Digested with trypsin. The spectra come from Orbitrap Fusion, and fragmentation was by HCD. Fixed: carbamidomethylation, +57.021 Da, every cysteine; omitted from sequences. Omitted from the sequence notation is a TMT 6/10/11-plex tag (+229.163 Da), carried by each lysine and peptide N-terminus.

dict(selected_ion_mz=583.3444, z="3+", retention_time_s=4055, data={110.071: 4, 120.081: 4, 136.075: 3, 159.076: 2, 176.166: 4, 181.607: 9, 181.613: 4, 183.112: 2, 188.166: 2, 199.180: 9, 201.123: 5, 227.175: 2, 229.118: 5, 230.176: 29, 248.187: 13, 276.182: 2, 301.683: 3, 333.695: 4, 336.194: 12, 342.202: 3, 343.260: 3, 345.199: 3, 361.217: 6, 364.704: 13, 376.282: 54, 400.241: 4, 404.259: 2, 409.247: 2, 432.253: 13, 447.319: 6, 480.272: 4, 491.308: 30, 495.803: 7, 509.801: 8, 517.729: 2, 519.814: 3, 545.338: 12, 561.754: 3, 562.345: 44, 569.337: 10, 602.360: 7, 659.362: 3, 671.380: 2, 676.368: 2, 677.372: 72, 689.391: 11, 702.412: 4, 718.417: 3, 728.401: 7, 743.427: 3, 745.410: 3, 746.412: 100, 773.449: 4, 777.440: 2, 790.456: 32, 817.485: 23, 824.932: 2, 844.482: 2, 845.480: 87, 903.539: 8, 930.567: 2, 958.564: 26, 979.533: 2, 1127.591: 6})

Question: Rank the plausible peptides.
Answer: MALGSGVIIDADK
Confidence: 99%

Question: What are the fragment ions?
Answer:
m/z 376.282: y1
m/z 491.308: y2
m/z 562.345: y3
m/z 677.372: y4
m/z 790.456: y5
m/z 903.539: y6
m/z 361.217: b1
m/z 432.253: b2
m/z 545.338: b3
m/z 602.360: b4
m/z 689.391: b5
m/z 746.412: b6
m/z 845.480: b7
m/z 958.564: b8
m/z 659.362: y4-H2O
m/z 671.380: b5-H2O
m/z 728.401: b6-H2O
m/z 404.259: a2
m/z 718.417: a6
m/z 817.485: a7
m/z 930.567: a8
m/z 199.180: int(II-CO)
m/z 227.175: int(II)

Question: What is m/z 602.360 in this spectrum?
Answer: The peak at m/z 602.360 is assigned to b4, which represents the first 4 residues (MALG), charge 1+.

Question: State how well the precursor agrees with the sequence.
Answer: The calculated m/z is 583.3391, so the error is +9.0 ppm.